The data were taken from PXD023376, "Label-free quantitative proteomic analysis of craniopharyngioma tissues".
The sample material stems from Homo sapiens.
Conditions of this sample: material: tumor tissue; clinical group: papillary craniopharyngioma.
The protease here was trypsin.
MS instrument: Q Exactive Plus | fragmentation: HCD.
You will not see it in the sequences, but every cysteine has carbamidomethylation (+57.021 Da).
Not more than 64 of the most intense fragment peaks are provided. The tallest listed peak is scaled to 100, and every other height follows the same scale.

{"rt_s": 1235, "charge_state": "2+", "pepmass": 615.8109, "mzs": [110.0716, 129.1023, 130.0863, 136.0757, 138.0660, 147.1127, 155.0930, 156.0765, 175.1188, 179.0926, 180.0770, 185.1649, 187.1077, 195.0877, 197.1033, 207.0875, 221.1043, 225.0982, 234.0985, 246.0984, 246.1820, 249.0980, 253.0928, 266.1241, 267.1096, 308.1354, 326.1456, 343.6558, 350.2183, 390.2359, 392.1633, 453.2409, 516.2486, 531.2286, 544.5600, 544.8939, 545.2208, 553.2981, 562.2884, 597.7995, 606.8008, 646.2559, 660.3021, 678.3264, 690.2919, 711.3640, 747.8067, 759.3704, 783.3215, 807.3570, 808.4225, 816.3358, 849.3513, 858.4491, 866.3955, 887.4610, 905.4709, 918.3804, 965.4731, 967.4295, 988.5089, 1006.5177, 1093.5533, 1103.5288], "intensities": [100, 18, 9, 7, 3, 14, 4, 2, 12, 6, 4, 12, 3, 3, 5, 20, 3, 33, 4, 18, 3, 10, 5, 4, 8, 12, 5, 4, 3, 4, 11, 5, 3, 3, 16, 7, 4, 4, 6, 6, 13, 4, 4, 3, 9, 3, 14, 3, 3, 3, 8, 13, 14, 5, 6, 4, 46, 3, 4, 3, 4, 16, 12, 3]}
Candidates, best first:
1. HSTPPSAYGSVK (prob. 0.99)
PTMs: none; Share of listed intensity explained: 60%; Bonds covered: 9 of 11; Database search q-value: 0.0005; Cleavage: one end was not made by the enzyme
What each peak is: 110.07 is imm. H; 129.10 is y1-H2O; 130.09 is y1-NH3; 136.08 is imm. Y; 147.11 is y1; 187.11 is int(SV); 197.10 is a2; 207.09 is b2-H2O; 225.10 is b2; 246.18 is y2; 308.14 is b3-H2O; 326.15 is b3; 390.24 is y4; 453.24 is y9++; 516.25 is int(PPSAY); 553.30 is y5; 606.80 is parent-H2O++; 660.30 is b7-H2O; 678.33 is b7; 711.36 is y7; 808.42 is y8; 887.46 is y9-H2O; 905.47 is y9; 967.43 is b10-H2O; 988.51 is y10-H2O; 1006.52 is y10; 1093.55 is y11